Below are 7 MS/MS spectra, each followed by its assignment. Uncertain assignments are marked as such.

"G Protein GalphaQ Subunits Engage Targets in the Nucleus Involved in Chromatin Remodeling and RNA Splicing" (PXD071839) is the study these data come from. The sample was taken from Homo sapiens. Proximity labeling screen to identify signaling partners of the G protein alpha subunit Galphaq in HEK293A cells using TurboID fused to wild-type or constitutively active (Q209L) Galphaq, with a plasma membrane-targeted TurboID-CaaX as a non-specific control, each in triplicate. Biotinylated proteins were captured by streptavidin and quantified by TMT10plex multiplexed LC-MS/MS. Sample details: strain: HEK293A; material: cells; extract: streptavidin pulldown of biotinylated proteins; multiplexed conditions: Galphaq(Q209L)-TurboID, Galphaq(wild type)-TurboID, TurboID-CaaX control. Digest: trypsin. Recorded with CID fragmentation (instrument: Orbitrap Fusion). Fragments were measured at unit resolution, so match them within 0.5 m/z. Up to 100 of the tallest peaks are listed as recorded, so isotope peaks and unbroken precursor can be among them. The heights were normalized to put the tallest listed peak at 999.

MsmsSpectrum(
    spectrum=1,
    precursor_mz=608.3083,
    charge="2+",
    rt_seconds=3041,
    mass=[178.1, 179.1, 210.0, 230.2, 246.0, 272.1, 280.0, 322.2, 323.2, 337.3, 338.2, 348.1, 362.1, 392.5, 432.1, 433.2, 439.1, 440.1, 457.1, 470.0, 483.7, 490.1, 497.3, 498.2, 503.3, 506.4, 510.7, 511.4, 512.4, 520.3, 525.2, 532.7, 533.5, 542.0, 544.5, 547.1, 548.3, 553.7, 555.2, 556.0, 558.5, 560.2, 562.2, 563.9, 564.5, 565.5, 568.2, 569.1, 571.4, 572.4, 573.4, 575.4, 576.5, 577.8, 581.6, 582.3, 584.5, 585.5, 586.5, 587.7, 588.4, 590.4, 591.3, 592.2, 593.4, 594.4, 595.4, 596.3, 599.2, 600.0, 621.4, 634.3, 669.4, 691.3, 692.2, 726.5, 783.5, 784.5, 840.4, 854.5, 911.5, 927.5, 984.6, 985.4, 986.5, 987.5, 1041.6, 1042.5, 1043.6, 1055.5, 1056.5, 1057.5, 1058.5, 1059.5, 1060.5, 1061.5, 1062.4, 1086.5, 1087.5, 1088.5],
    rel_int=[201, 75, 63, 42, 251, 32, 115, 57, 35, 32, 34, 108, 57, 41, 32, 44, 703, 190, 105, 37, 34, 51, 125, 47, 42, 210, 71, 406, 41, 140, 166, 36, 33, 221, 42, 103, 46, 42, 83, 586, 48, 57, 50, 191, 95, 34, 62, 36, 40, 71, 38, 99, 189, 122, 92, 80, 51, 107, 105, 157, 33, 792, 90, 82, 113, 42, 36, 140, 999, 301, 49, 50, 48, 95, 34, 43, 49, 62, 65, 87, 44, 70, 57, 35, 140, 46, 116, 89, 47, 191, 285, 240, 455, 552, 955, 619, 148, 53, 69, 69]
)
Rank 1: (+304.21)-GYGSGGGSGGR
Certainty: very high, 99%
Other candidates: -
Elemental formula: C43[13C]7H79N15[15N]2O18
Mass error: +4.6 ppm
Explained intensity: 18%
Precursor neutral mass: 1214.602 Da
Specificity: one end was not made by the enzyme
Residues the ladder does not order: none
Peak identities: [(362.1, "b1"), (433.2, "y5"), (490.1, "y6"), (497.3, "a2"), (525.2, "b2"), (547.1, "y7"), (548.3, "y7+i"), (564.5, "b3-H2O"), (565.5, "b3-H2O+i"), (599.2, "precursor-H2O^2"), (634.3, "y8"), (669.4, "b4"), (691.3, "y9"), (692.2, "y9+i"), (726.5, "b5"), (783.5, "b6"), (840.4, "b7"), (854.5, "y10"), (927.5, "b8"), (984.6, "b9"), (985.4, "b9+i"), (1041.6, "b10"), (1042.5, "b10+i")]

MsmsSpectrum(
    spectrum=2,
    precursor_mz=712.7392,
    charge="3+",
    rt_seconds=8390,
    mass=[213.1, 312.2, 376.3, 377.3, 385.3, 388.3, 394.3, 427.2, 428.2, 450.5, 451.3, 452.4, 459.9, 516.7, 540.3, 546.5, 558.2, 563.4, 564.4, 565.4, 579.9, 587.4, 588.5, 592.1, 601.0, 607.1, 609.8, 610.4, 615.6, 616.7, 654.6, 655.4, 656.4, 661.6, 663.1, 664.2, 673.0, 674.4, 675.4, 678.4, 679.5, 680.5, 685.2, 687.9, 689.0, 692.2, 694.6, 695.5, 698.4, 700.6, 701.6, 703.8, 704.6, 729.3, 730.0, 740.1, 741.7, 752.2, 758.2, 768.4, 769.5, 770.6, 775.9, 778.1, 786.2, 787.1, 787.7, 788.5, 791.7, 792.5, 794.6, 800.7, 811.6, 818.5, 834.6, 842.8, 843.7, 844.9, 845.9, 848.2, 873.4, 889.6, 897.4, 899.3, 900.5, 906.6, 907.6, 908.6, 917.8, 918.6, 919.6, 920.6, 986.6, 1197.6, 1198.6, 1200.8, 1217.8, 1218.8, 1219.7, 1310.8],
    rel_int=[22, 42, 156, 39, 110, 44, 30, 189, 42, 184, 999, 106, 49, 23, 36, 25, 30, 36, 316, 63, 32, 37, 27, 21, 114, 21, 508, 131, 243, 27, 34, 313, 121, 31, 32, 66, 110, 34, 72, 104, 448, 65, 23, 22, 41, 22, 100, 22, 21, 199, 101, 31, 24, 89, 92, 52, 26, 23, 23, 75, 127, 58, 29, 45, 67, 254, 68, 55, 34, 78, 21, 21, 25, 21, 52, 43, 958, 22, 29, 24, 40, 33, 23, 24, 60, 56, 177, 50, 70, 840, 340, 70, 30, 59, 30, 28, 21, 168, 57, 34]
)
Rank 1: (+304.21)-APNISMPDVDLN(+0.98)LK(+304.21)
Certainty: very high, 98%
Other candidates: -
Elemental formula: C82[13C]14H160N18[15N]4O29S
Mass error: +7.7 ppm
Explained intensity: 66%
Precursor neutral mass: 2135.196 Da
Residues the ladder does not order: P2-N3, P7-V9
Peak identities: [(376.3, "b1"), (377.3, "b1+i"), (451.3, "y1"), (452.4, "y1+i"), (564.4, "y2"), (565.4, "y2+i"), (587.4, "b3"), (601.0, "y8-H2O^2"), (609.8, "y8^2"), (615.6, "b9^2"), (673.0, "b10^2"), (675.4, "y9^2"), (679.5, "y3"), (680.5, "y3+i"), (700.6, "b4"), (701.6, "b4+i"), (729.3, "b11^2"), (769.5, "b5-H2O"), (787.1, "b12^2"), (792.5, "y4"), (843.7, "b13^2"), (889.6, "y5-H2O"), (900.5, "b6-H2O"), (907.6, "y5"), (908.6, "y5+i"), (918.6, "b6"), (919.6, "b6+i"), (1218.8, "y8"), (1219.7, "y8+i")]

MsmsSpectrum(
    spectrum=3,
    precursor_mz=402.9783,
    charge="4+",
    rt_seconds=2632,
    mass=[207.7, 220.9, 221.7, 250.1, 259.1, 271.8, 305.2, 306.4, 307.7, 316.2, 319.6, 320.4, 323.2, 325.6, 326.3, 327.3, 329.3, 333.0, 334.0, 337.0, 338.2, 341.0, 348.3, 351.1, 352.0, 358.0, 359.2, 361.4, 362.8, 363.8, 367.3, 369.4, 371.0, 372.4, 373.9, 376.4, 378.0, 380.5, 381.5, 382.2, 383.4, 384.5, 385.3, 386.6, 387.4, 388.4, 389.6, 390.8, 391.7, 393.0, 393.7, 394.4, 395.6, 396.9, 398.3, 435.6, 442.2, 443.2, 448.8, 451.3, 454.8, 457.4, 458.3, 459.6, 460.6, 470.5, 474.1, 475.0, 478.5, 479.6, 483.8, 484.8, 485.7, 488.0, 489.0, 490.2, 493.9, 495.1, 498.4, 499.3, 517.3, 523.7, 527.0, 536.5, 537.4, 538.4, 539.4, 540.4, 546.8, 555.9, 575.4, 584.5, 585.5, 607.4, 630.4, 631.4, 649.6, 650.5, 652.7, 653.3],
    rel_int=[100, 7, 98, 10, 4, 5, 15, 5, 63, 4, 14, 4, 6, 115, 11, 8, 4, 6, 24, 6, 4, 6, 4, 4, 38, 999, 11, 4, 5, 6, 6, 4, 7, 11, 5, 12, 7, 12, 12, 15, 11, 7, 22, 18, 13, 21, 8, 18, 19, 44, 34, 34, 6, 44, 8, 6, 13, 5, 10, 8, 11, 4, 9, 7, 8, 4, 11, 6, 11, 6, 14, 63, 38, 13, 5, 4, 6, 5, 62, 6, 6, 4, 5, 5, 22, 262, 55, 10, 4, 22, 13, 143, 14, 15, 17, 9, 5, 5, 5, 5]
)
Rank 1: (+304.21)-HGDSVRN(+0.98)SK(+304.21)
Certainty: high, 95%
Other candidates: -
Elemental formula: C55[13C]14H115N17[15N]4O22
Mass error: -2.2 ppm
Explained intensity: 58%
Precursor neutral mass: 1607.884 Da
Residues the ladder does not order: S4-N7, S8-K9
Peak identities: [(221.7, "b1^2"), (307.7, "b3^2"), (358.0, "b7^3"), (498.4, "y6^2"), (538.4, "y2"), (539.4, "y2+i"), (555.9, "y7^2"), (584.5, "y8^2")]

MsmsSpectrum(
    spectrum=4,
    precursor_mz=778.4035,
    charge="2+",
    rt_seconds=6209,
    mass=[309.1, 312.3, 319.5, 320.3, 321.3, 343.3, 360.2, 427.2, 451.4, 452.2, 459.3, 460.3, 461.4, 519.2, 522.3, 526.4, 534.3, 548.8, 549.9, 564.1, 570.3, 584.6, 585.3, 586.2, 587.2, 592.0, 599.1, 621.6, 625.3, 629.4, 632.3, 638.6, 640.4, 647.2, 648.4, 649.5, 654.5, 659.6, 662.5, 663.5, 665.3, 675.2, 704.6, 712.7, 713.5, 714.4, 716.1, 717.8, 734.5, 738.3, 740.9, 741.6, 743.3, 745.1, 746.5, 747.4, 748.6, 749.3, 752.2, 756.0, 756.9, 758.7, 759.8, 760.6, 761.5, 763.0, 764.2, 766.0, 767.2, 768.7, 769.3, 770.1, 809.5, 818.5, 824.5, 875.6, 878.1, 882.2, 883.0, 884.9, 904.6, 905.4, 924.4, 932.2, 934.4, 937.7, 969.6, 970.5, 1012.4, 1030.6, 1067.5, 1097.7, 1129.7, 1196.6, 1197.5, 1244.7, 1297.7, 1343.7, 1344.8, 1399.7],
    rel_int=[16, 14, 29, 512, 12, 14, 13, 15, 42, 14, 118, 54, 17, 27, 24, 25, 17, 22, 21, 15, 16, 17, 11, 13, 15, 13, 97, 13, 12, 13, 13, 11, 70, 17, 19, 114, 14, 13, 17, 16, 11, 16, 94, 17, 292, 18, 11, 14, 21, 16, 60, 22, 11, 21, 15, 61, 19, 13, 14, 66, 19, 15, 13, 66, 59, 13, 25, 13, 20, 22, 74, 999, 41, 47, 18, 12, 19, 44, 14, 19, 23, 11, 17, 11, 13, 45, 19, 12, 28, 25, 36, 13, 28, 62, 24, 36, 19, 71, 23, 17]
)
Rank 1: (+304.21)-VDIDAPDVDVHG
Certainty: very high, 99%
Other candidates: -
Elemental formula: C61[13C]7H107N15[15N]2O24
Mass error: +4.8 ppm
Explained intensity: 10%
Precursor neutral mass: 1554.792 Da
Specificity: one end was not made by the enzyme
Residues the ladder does not order: V1-D4, P6-D7
Peak identities: [(526.4, "y5"), (740.9, "b11^2"), (747.4, "b4"), (748.6, "b4+i"), (809.5, "y8"), (818.5, "b5"), (1030.6, "b7"), (1129.7, "b8"), (1244.7, "b9"), (1343.7, "b10"), (1344.8, "b10+i")]

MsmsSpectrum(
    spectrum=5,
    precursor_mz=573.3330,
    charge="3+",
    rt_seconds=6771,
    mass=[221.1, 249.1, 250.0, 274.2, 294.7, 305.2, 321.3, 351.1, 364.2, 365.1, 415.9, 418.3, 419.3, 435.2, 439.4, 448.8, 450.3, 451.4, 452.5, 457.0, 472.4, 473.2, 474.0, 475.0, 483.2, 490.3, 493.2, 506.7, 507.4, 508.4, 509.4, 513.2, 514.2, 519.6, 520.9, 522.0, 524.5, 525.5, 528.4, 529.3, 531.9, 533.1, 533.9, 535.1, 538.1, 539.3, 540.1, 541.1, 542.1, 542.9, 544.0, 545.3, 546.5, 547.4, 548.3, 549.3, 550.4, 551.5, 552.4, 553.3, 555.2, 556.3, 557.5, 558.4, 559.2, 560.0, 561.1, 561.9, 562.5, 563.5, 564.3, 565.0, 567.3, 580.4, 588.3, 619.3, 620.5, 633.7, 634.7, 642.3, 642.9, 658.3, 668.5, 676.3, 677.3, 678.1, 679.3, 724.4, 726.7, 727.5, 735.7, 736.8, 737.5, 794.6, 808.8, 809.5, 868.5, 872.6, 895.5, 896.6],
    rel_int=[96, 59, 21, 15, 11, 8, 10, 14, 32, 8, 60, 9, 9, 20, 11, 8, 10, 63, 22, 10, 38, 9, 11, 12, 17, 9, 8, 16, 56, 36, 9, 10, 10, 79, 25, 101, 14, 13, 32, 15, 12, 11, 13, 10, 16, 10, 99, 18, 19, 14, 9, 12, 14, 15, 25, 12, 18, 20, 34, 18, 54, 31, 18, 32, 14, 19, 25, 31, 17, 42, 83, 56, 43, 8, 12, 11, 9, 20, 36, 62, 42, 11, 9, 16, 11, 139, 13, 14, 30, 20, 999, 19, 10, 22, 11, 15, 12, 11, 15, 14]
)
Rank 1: TFDAQIVIIEHK(+304.21)
Certainty: very high, 99%
Other candidates: -
Elemental formula: C73[13C]7H129N17[15N]2O22
Mass error: +2.1 ppm
Explained intensity: 50%
Precursor neutral mass: 1716.977 Da
Residues the ladder does not order: Q5-I6, I9-H11
Peak identities: [(221.1, "a2"), (249.1, "b2"), (364.2, "b3"), (365.1, "b3+i"), (415.9, "y4^2"), (435.2, "b4"), (451.4, "y1"), (452.5, "y1+i"), (472.4, "y5^2"), (522.0, "y6^2"), (540.1, "y11^3"), (678.1, "y9^2"), (735.7, "y10^2")]

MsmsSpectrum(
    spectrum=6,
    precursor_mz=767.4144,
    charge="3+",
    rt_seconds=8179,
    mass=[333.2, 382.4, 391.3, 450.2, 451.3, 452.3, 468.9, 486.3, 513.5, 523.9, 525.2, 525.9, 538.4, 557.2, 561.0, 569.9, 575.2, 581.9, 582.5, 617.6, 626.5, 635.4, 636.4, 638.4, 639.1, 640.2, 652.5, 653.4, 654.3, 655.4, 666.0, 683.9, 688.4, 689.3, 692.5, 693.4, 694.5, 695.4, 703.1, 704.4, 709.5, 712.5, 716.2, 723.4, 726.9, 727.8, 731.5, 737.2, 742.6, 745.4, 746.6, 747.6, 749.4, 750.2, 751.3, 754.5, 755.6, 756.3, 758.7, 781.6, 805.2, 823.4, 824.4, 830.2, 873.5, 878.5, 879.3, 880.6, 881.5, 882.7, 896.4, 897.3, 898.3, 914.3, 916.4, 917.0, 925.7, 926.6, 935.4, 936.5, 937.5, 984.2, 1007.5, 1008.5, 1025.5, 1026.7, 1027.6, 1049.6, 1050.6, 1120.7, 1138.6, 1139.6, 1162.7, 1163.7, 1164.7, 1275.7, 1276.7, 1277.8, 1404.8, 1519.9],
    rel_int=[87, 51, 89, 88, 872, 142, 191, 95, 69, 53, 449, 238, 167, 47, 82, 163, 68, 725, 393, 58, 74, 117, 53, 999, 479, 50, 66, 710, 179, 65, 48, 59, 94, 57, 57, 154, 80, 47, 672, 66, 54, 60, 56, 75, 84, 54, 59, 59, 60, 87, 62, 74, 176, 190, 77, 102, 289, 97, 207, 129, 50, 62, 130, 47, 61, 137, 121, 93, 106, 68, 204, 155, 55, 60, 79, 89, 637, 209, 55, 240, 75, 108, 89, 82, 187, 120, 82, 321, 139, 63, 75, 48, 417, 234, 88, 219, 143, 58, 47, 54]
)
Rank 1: (+304.21)-MEEEILLLEDQN(+0.98)SK(+304.21)
Certainty: high, 95%
Other candidates: -
Elemental formula: C87[13C]14H168N18[15N]4O35S
Mass error: +4.3 ppm
Explained intensity: 56%
Precursor neutral mass: 2299.221 Da
Residues the ladder does not order: M1-E4
Peak identities: [(391.3, "y4^2"), (451.3, "y1"), (452.3, "y1+i"), (538.4, "y2"), (561.0, "y7-H2O^2"), (569.9, "y7^2"), (581.9, "b7^2"), (626.5, "y8^2"), (635.4, "y3-H2O"), (638.4, "b8^2"), (653.4, "y3"), (654.3, "y3+i"), (703.1, "b9^2"), (781.6, "y4"), (823.4, "b4"), (824.4, "b11^2"), (878.5, "y5-H2O"), (896.4, "y5"), (925.7, "b13^2"), (936.5, "b5"), (937.5, "b5+i"), (1007.5, "y6-H2O"), (1025.5, "y6"), (1026.7, "y6+i"), (1049.6, "b6"), (1050.6, "b6+i"), (1138.6, "y7"), (1139.6, "y7+i"), (1162.7, "b7"), (1163.7, "b7+i"), (1275.7, "b8"), (1276.7, "b8+i"), (1404.8, "b9"), (1519.9, "b10")]

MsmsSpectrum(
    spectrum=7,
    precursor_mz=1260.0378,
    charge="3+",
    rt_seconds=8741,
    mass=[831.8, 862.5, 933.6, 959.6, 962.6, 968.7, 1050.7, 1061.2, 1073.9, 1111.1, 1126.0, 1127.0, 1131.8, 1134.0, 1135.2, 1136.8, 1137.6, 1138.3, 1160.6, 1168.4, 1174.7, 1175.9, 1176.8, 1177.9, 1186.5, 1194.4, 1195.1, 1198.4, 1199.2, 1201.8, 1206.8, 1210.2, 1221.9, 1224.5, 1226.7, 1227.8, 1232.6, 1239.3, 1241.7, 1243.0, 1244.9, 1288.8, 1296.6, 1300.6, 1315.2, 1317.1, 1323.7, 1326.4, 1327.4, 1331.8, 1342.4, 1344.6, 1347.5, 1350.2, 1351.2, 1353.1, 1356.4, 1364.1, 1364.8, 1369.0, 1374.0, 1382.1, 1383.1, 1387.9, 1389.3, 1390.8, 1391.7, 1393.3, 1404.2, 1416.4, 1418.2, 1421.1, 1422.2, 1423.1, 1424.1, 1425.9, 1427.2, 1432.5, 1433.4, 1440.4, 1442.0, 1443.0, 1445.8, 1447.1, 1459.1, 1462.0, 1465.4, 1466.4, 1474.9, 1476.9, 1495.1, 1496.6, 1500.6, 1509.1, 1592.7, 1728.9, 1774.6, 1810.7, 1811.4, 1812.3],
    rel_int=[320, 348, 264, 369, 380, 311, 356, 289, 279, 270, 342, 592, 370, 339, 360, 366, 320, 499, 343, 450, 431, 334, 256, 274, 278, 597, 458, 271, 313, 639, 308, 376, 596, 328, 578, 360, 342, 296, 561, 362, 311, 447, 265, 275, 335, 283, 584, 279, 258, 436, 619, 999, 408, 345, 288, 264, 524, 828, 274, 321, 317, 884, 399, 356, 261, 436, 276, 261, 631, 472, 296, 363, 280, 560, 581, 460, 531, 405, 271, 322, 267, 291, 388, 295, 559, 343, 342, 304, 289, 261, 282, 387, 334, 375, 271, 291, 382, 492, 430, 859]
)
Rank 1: (+304.21)-NVQALEIELQSQLALK(+304.21)QSLEASLAETEGR via the M+1 peak
Certainty: low, 40%
Other candidates: (+304.21)-NVQALEIELQSQLALK(+304.21)Q(+0.98)SLEASLAETEGR (very low, 10%)
A deamidated peptide is hard to tell from a heavier isotope of the unmodified one.
Precursor neutral mass: 3777.092 Da (M+1 peak)
Peak identities under the best match: [(862.5, "y8"), (933.6, "y9"), (959.6, "b6"), (968.7, "y15^2"), (1168.4, "y19^2"), (1194.4, "b16^2"), (1232.6, "y20^2"), (1288.8, "y21^2"), (1353.1, "y22^2"), (1390.8, "y13"), (1391.7, "y13+i"), (1423.1, "b20^2"), (1443.0, "b10")]